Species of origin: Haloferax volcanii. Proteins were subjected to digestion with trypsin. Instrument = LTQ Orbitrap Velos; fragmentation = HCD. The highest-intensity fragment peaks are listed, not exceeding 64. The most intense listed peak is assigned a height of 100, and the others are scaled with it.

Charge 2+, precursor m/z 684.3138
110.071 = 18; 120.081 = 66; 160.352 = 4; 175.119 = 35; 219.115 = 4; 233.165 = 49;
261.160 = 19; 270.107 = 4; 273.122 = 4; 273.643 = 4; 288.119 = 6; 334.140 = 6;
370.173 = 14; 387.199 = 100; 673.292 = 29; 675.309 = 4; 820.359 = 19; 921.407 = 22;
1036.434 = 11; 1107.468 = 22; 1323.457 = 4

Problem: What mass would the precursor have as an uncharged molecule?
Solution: 1366.613 Da, where the mass equals 2 times (m/z − 1.00728).

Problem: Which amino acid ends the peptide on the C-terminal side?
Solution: Arginine, written R.

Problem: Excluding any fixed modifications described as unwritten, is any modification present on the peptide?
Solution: No reportable modification.

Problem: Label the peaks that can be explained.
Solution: y1+ = 175.12 | y3+ = 387.20 | y7+ = 673.29 | y8+ = 820.36 | y9+ = 921.41 | y10+ = 1036.43 | y11+ = 1107.47 | b2+ = 261.16 | y2-NH3+ = 273.12 | y3-NH3+ = 370.17 | a2+ = 233.17 | precursor-H2O++ = 675.31 | int. FA = 219.12 | int. GDP = 270.11 | int. ADT = 288.12 | int. FAD = 334.14 | immonium F = 120.08

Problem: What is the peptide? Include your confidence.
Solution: LFADTFGGGDPDR
ID confidence: almost certain
Runners-up: none in contention

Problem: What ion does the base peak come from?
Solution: m/z 387.199 is y3+: the last 3 residues (PDR), charge 1+.

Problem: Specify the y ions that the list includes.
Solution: y1, y3, y7, y8, y9, y10 and y11.

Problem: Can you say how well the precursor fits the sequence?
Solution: m/z calculated: 684.3149. Resulting error: -1.7 ppm.

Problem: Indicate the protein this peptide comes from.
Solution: GTP-binding protein (JK351_06720, A0A8T5CPA8), residues 136 to 148 (shared; other genes: 2).